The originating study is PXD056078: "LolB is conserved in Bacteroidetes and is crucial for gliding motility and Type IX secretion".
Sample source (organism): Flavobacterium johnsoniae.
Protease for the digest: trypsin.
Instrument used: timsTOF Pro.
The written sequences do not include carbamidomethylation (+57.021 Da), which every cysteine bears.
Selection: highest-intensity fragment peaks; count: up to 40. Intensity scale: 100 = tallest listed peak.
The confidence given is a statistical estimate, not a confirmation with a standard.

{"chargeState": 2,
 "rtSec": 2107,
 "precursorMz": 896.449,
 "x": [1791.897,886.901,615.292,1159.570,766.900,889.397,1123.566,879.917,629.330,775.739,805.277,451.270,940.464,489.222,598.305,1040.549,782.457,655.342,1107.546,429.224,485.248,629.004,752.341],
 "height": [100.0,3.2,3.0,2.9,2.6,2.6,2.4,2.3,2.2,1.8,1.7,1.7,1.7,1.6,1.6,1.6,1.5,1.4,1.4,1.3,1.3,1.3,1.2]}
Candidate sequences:
* MQNQLHNGSFAILYR - probable
Chemical formula: C79H122N24O22S
Explained intensity: 78%
Bond coverage: 5 of 14
Explained peaks:
- 451.270: y3
- 615.292: b5
- 752.341: b6
- 766.900: y13^2
- 782.457: y6
- 1040.549: y9
- 1791.897: precursor